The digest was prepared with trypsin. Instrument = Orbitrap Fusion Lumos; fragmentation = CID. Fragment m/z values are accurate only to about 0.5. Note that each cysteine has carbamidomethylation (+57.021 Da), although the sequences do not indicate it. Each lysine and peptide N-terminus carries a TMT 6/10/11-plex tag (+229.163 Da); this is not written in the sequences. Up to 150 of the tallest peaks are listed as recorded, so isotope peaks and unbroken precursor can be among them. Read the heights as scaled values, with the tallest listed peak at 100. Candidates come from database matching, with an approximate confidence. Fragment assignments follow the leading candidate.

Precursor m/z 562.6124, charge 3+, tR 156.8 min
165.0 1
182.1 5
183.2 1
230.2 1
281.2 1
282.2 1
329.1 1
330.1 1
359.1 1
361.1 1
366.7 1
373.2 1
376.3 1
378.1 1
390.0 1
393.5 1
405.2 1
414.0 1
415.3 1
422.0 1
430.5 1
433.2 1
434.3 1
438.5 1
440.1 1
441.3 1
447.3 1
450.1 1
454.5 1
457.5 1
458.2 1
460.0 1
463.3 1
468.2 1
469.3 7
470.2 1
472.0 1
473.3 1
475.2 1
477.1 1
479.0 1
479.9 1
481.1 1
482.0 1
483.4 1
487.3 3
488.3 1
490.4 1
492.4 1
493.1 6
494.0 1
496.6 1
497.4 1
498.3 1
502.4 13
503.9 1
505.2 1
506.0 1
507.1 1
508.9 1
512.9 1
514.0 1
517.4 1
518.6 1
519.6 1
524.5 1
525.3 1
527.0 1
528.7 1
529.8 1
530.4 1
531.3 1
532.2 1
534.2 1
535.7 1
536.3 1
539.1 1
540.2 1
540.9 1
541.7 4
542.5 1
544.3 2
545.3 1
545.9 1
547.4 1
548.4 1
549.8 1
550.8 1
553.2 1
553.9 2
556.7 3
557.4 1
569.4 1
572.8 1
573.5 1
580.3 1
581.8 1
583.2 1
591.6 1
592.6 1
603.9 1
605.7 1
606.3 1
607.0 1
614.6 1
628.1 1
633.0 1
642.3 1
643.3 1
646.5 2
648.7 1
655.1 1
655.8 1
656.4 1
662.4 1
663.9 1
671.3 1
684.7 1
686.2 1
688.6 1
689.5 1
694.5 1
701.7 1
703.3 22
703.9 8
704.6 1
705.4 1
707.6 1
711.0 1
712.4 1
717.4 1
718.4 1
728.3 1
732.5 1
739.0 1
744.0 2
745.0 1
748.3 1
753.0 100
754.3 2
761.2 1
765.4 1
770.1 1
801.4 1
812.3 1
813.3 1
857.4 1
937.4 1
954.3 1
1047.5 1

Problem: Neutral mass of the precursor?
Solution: 1684.815 Da, from (m/z − 1.00728) × 3.

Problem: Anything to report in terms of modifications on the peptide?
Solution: Negative.

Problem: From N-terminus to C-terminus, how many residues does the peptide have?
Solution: A total of 11 residues.

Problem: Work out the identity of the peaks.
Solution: 182.1 y1, 703.3 b9 2+, 753.0 b10 2+, 502.4 b10 3+, 556.7 prec-H2O 3+

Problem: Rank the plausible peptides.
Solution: LDHHPEWFNVY, probability 99%

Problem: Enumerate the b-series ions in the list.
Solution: b9 and b10.

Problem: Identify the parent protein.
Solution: Pterin-4-alpha-carbinolamine dehydratase (Pcbd1, P61459), residues 60 to 70.